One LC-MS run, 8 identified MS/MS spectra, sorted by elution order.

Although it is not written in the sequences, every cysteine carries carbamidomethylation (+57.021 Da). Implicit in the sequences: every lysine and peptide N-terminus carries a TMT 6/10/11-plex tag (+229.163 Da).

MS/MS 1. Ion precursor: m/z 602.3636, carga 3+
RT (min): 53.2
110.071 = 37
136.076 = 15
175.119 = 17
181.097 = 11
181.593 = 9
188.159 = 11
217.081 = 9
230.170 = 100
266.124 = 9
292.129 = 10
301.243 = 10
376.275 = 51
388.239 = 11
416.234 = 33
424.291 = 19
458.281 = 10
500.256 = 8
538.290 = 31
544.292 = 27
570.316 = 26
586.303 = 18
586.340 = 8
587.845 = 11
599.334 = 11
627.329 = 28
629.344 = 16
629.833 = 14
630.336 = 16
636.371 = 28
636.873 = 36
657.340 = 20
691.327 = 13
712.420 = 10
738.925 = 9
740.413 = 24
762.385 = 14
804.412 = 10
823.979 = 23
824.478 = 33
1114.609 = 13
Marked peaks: 230.170 [whole tag], 301.243 [a1], 376.275 [y1], 458.281 [b2], 586.340 [b3], 738.925 [y9^2]
Sequence: VEQTQAGEKK
Chance of being right: 0.90
Residues whose order the peaks leave open: T4-K9

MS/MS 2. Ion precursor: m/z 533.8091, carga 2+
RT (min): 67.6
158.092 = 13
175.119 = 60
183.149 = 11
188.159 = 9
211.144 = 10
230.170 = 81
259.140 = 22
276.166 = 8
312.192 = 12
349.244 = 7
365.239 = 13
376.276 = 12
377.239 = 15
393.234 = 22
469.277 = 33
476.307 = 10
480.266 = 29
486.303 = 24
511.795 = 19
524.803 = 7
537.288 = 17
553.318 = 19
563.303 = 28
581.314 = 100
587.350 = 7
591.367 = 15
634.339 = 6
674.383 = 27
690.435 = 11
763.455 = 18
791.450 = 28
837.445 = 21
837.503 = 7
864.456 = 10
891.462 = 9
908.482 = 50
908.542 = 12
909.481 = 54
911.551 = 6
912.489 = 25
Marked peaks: 158.092 [y1-17], 175.119 [y1], 183.149 [int(PL-28)], 211.144 [int(PL)], 230.170 [whole tag], 259.140 [y2-17], 276.166 [y2], 312.192 [int(TPL)], 365.239 [a1], 393.234 [b1], 469.277 [y4-17], 480.266 [b2], 486.303 [y4], 524.803 [p-18^2], 553.318 [a3], 563.303 [b3-18], 581.314 [b3], 587.350 [y5], 674.383 [y6], 763.455 [a5], 791.450 [b5]
Sequence: YSTPLTR
Chance of being right: 0.99
Residues whose order the peaks leave open: P4-L5

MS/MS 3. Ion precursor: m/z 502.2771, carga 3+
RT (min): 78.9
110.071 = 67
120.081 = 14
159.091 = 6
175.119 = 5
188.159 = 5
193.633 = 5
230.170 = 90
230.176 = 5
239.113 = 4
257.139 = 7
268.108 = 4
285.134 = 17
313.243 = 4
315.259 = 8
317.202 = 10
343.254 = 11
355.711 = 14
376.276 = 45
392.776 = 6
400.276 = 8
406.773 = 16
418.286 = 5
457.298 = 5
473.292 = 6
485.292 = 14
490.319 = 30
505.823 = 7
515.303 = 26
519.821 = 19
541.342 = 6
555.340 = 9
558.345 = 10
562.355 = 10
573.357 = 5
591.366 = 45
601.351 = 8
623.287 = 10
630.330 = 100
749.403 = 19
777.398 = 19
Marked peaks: 159.091 [W immonium], 230.170 [whole tag], 317.202 [b1], 376.276 [y1], 457.298 [a3], 485.292 [b3], 562.355 [y2]
Sequence: SPAQGSADWK
Chance of being right: 0.90
Residues whose order the peaks leave open: P2-A3, Q4-D8

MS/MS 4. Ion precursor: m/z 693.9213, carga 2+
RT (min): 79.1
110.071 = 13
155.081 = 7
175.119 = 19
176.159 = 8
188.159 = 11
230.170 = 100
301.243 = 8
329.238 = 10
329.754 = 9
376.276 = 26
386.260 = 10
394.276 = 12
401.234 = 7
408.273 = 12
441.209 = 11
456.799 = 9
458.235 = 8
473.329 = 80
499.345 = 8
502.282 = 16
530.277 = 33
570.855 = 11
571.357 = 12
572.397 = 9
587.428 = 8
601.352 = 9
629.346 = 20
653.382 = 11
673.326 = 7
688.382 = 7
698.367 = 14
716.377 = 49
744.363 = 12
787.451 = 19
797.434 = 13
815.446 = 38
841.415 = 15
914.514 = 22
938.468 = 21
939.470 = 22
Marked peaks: 230.170 [whole tag], 376.276 [y1], 401.234 [b2], 473.329 [y2], 502.282 [a3], 530.277 [b3], 572.397 [y3], 601.352 [a4], 629.346 [b4], 688.382 [a5], 698.367 [b5-18], 716.377 [b5], 787.451 [a6], 797.434 [b6-18], 815.446 [b6], 914.514 [b7]
Sequence: GNEVSVVPK
Chance of being right: 0.99
Protein's organism: Sus scrofa; Residues whose order the peaks leave open: G1-N2

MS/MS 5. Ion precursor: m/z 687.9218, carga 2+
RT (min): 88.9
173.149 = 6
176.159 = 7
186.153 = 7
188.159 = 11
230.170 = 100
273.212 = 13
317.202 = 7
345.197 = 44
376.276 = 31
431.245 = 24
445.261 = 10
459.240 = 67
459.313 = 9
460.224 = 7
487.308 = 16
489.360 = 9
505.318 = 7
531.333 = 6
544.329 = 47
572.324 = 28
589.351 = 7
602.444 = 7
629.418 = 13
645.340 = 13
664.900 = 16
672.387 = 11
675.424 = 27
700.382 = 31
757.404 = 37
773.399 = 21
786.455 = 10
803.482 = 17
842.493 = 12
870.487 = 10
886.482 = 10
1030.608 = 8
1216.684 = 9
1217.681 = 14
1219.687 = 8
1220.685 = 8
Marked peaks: 230.170 [whole tag], 317.202 [b1], 376.276 [y1], 445.261 [b2], 489.360 [y2], 602.444 [y3], 645.340 [b4], 773.399 [b5], 886.482 [b6]
Sequence: SQAEQLLK
Chance of being right: 0.90
Protein's organism: Sus scrofa; Residues whose order the peaks leave open: A3-E4

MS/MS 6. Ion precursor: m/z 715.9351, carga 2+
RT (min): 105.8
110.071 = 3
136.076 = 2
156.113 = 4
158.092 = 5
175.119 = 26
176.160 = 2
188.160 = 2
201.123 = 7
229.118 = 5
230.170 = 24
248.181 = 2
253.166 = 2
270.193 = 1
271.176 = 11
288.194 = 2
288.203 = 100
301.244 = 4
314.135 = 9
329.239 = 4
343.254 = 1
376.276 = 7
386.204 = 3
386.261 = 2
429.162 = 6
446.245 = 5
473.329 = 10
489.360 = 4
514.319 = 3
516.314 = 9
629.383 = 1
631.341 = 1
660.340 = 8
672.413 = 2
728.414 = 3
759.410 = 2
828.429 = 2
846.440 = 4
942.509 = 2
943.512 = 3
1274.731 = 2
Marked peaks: 230.170 [whole tag], 301.244 [a1], 329.239 [b1], 376.276 [y1], 386.261 [b2], 489.360 [y2], 514.319 [b3], 728.414 [b5], 942.509 [b7]
Sequence: VGQVDVDIK
Chance of being right: 0.90
Residues whose order the peaks leave open: V4-D5, V6-D7

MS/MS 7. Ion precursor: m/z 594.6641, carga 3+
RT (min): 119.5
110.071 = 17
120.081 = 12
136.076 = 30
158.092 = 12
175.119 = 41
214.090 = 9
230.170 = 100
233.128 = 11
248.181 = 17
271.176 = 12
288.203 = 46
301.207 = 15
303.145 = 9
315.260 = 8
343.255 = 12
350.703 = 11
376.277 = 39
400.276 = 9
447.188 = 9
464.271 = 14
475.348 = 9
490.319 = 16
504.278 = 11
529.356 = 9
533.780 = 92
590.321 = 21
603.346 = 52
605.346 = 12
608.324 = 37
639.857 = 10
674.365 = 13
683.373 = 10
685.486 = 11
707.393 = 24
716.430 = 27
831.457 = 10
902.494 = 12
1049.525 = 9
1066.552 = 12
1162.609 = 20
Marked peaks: 136.076 [Y immonium], 158.092 [y1-17], 175.119 [y1], 230.170 [whole tag], 271.176 [y2-17], 288.203 [y2], 301.207 [b1], 350.703 [b4-17^2], 447.188 [int(PYAD)], 464.271 [b2], 504.278 [y4], 533.780 [b7^2], 590.321 [b8^2], 603.346 [y5], 639.857 [b9^2], 674.365 [b10-18^2], 683.373 [b10^2], 716.430 [y6], 831.457 [y7], 902.494 [y8], 1049.525 [b7-17], 1066.552 [b7], 1162.609 [y10]
Sequence: AYRPYADLVSEIR
Chance of being right: 0.99
Residues whose order the peaks leave open: P4-Y5

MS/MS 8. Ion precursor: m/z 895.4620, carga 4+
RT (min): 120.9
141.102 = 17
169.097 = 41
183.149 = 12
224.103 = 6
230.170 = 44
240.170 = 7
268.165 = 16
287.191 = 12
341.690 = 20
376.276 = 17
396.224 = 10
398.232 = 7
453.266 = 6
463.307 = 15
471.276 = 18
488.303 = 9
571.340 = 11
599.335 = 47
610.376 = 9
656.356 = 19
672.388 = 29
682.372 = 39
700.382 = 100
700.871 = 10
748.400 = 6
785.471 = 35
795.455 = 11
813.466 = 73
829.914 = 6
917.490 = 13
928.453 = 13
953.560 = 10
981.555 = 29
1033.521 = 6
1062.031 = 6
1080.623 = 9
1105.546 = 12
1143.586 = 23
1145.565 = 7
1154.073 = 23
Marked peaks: 141.102 [int(PA-28)], 169.097 [int(PA)], 230.170 [whole tag], 268.165 [int(PAV)], 287.191 [b1], 376.276 [y1], 396.224 [int(PAVQ)], 453.266 [b3-18], 463.307 [y2], 471.276 [b3], 571.340 [a4], 599.335 [b4], 610.376 [y3], 672.388 [a5], 682.372 [b5-18], 700.382 [b5], 700.871 [y10^2], 785.471 [a6], 795.455 [b6-18], 813.466 [b6], 829.914 [y12^2], 917.490 [y6], 953.560 [a8], 981.555 [b8], 1080.623 [b9], 1143.586 [y8]
Sequence: GPSQTLPAVQPSGPINM(+15.99)EETRPEGSYFSK
Chance of being right: 0.98
Residues whose order the peaks leave open: P2-S3, P7-A8, Q10-M17, T20-R21, P22-E23, G24-Y26

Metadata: The origin of the sample is Sus scrofa domesticus. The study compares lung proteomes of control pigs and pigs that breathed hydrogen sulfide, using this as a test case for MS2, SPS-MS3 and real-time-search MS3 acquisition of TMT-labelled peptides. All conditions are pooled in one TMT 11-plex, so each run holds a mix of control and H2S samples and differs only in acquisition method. Sample details: material: lung tissue; tmt mix: control and hydrogen sulfide inhalation lung samples; fraction: fraction 4. Cleaved with trypsin. MS instrument: Orbitrap Fusion Lumos | fragmentation: HCD.